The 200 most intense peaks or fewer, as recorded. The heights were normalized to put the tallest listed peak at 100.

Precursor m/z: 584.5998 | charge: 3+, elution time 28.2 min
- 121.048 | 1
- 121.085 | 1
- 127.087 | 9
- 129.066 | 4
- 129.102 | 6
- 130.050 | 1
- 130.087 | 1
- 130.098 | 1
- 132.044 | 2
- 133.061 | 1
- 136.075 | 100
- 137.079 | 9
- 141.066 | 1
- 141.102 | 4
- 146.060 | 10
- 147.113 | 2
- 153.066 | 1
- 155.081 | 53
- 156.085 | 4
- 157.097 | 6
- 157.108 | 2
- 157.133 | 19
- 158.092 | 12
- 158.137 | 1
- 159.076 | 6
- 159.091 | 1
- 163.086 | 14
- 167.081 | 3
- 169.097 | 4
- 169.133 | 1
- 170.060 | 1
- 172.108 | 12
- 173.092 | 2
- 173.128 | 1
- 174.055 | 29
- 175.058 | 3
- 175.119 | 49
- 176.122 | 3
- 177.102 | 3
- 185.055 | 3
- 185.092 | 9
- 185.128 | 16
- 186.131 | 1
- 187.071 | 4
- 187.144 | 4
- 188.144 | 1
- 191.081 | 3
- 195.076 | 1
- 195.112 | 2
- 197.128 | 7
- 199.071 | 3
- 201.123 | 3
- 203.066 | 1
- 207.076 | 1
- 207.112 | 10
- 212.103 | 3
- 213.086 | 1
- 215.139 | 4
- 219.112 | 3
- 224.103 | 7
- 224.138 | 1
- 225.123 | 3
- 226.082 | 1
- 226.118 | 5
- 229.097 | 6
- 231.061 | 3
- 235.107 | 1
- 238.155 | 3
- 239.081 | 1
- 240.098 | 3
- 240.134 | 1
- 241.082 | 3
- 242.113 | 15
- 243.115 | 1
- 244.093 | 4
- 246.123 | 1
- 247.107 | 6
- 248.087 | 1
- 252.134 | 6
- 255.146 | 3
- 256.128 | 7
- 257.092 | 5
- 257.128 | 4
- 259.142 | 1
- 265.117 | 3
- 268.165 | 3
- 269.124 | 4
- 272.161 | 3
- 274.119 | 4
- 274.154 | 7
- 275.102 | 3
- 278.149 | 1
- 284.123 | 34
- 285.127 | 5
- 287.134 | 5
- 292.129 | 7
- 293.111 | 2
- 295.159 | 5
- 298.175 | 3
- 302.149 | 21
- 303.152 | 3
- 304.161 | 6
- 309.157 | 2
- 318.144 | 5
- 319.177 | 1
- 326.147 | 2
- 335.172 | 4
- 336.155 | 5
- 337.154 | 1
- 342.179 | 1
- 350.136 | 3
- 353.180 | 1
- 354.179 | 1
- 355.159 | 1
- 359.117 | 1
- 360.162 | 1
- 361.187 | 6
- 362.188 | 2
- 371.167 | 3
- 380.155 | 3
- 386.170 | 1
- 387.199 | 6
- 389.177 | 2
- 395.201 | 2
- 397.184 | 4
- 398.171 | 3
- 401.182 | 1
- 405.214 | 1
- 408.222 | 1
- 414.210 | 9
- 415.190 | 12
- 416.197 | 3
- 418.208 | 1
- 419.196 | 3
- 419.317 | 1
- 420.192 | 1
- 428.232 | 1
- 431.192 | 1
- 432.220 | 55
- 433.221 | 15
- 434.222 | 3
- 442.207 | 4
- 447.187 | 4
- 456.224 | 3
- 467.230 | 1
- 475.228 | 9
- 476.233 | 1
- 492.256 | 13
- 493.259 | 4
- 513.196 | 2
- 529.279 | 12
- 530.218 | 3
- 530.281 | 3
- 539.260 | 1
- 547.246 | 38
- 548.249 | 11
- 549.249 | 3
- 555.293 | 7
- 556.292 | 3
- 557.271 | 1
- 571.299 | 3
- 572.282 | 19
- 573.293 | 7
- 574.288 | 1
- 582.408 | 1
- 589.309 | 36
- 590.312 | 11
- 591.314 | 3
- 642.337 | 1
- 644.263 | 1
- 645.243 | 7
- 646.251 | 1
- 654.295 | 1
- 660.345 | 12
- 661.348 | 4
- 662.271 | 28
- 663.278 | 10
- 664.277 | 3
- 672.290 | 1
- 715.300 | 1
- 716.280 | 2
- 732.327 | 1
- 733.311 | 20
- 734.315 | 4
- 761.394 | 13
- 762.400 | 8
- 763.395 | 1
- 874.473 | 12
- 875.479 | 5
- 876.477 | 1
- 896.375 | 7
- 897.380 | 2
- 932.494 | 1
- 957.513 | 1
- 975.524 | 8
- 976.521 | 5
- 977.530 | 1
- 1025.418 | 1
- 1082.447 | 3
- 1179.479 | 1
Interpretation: LASPGFPGEYAN[+0.9840]DQER
Match confidence: almost certain
Modifications: deamidation on N12
Bonds covered: 12 of 15
From protein: Mannan-binding lectin serine protease 2 (MASP2, O00187)
Species: Homo sapiens
Measured neutral mass: 1750.778 Da
Peak assignments:
127.087 → int(PG-CO)
136.075 → imm Y
137.079 → imm Y M+1
141.066 → int(AS-H2O)
155.081 → int(PG)
156.085 → int(PG) M+1
157.097 → int(SP-CO)
157.108 → y1-H2O+
157.133 → a2+
158.092 → y1-NH3+
158.137 → a2+ M+1
159.076 → int(AS)
167.081 → int(SP-H2O)
175.119 → y1+
176.122 → y1+ M+1
185.092 → int(SP)
185.128 → b2+
186.131 → b2+ M+1
187.071 → int(GE)
203.066 → int(N[+0.9840]D-CO)
207.112 → int(YA-CO)
224.103 → int(SPG-H2O)
231.061 → int(N[+0.9840]D)
235.107 → int(YA)
242.113 → int(SPG)
243.115 → int(SPG) M+1
244.093 → int(DQ)
256.128 → int(ASP)
265.117 → int(EY-CO)
272.161 → b3+
275.102 → int(EY-H2O)
284.123 → int(PGE)
285.127 → int(PGE) M+1
287.134 → y2-NH3+
293.111 → int(EY)
302.149 → int(PGF)
303.152 → int(PGF) M+1
304.161 → y2+
350.136 → int(GEY)
359.117 → int(N[+0.9840]DQ)
408.222 → b5-H2O+
414.210 → y3-H2O+
415.190 → y3-NH3+
416.197 → y3-NH3+ M+1
431.192 → int(FPGE)
432.220 → y3+
433.221 → y3+ M+1
434.222 → y3+ M+2
447.187 → int(PGEY)
456.224 → int(PGFPG)
530.218 → y4-NH3+
547.246 → y4+
548.249 → y4+ M+1
549.249 → y4+ M+2
555.293 → b6-H2O+
556.292 → b6-H2O+ M+1
644.263 → y5-H2O+
645.243 → y5-NH3+
646.251 → y5-NH3+ M+1
662.271 → y5+
663.278 → y5+ M+1
664.277 → y5+ M+2
715.300 → y6-H2O+
716.280 → y6-NH3+
733.311 → y6+
734.315 → y6+ M+1
896.375 → y7+
897.380 → y7+ M+1
1025.418 → y8+
1082.447 → y9+
1179.479 → y10+

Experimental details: organism=Homo sapiens. Recorded for this sample: material: urinary exosomes. Proteolysis: trypsin. MS/MS fragmentation: HCD.